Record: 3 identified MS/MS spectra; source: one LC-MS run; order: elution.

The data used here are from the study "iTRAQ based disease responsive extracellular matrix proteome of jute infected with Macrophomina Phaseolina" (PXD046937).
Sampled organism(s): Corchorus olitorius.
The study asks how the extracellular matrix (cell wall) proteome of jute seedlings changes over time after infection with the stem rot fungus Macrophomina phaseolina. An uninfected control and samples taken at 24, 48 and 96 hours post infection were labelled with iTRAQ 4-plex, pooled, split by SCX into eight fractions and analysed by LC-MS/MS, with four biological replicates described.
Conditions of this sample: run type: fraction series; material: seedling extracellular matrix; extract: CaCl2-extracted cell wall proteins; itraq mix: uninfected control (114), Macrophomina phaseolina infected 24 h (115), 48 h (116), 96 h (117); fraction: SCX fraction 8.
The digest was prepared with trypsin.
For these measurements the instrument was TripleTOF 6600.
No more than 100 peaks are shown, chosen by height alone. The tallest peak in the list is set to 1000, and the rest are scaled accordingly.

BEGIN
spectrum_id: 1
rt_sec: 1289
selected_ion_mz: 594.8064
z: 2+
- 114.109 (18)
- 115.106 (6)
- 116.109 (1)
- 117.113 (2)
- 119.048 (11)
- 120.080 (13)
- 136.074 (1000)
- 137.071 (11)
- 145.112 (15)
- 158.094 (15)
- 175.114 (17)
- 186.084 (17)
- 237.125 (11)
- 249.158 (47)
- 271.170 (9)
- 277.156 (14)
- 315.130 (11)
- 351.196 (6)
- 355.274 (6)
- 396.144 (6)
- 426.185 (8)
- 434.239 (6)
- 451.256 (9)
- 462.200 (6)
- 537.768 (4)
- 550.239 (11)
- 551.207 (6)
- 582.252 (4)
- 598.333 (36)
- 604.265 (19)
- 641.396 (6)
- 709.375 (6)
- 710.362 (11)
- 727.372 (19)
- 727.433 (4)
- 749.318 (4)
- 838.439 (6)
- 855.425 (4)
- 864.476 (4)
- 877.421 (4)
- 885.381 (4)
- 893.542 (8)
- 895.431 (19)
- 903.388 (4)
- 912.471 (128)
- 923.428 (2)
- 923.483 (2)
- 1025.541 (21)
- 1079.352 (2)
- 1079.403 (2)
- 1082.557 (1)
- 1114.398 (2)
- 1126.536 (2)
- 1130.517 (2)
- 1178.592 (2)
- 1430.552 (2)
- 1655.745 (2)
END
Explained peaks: 120.080 (imm F); 136.074 (imm Y); 158.094 (y1-17); 175.114 (y1); 186.084 (int GQ); 249.158 (a2); 271.170 (y2-17); 277.156 (b2); 315.130 (int GQE); 434.239 (y3-17); 451.256 (y3); 462.200 (int GQEF); 598.333 (y4); 709.375 (y5-18); 710.362 (y5-17); 727.372 (y5); 855.425 (y6); 895.431 (y7-17); 912.471 (y7); 1025.541 (y8)
Possible identities:
* YLGQEFYLR: 99%

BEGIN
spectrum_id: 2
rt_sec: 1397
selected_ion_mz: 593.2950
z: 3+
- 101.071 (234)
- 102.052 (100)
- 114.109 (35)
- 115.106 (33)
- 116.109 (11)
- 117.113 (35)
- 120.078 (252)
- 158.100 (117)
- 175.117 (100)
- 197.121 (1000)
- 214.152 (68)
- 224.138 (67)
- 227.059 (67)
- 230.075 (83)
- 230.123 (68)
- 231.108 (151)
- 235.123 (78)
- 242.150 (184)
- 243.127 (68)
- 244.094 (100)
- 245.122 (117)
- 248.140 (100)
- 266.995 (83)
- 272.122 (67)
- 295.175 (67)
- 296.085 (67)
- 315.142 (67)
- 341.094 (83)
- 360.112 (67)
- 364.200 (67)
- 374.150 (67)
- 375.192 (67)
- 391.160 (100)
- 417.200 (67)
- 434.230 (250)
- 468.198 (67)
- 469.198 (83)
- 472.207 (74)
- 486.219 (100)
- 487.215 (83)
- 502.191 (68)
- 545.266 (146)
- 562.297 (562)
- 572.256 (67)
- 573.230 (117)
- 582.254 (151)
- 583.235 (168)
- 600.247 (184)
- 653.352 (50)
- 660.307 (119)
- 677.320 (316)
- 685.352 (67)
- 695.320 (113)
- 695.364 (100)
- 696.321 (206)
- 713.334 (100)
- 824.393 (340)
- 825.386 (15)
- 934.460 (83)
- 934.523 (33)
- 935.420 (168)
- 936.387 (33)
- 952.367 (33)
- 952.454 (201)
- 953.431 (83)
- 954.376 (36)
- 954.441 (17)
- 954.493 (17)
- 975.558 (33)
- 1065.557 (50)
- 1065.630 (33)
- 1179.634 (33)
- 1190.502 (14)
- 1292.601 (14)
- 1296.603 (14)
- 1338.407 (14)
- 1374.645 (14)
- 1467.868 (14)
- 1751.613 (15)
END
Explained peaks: 101.071 (a1); 102.052 (imm E); 120.078 (imm F); 175.117 (y1); 214.152 (a2); 224.138 (b2-18); 230.075 (int DN); 242.150 (b2); 244.094 (int DQ); 245.122 (y2-17); 391.160 (int QFD); 417.200 (y4-17); 434.230 (y4); 468.198 (b4-18); 469.198 (b4-17); 472.207 (int IEDN); 486.219 (b4); 545.266 (y5-17); 562.297 (y5); 582.254 (b5-18); 583.235 (b5-17); 600.247 (b5); 660.307 (y6-17); 677.320 (y6); 685.352 (a6); 695.320 (b6-18); 696.321 (b6-17); 713.334 (b6); 824.393 (y7); 825.386 (y14^2); 934.460 (y8-18); 935.420 (y8-17); 952.454 (y8); 954.493 (b8); 1065.557 (y9)
Possible identities:
* QIEDNLLQFDQATSR: 99%

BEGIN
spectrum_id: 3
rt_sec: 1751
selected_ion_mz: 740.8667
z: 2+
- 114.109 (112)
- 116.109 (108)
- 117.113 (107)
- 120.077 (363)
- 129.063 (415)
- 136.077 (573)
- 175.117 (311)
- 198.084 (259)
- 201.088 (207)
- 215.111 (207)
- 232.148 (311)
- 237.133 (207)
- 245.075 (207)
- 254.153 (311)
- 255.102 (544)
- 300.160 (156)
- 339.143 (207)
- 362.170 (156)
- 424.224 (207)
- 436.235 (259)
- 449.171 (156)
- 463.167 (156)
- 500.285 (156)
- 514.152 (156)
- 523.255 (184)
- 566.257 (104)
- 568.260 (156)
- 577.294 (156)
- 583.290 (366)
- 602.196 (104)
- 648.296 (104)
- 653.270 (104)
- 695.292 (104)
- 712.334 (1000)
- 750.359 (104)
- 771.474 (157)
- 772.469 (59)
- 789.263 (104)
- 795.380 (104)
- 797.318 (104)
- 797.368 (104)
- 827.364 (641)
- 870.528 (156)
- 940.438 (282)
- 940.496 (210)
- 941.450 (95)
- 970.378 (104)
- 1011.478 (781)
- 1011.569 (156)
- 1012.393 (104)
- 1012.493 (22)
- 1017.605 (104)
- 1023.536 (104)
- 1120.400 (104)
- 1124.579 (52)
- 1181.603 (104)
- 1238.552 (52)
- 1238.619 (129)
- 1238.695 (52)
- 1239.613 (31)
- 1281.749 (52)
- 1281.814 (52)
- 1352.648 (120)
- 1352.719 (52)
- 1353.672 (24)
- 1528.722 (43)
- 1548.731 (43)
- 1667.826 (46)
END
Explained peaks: 120.077 (imm F); 129.063 (b2); 175.117 (y1); 215.111 (y2-17); 232.148 (y2); 245.075 (int DE); 339.143 (b6-18); 362.170 (y3-17); 436.235 (y4); 523.255 (b8-18); 566.257 (y5-17); 583.290 (y5); 648.296 (y13^2); 695.292 (y6-17); 712.334 (y6); 827.364 (y7); 940.438 (y8); 941.450 (y8 iso1); 1011.478 (y9); 1012.493 (y9 iso1); 1124.579 (y10); 1181.603 (y11); 1238.619 (y12); 1239.613 (y12 iso1); 1352.648 (y14); 1353.672 (y14 iso1)
Possible identities:
* GAGGGGLALDEFGFGR: 99%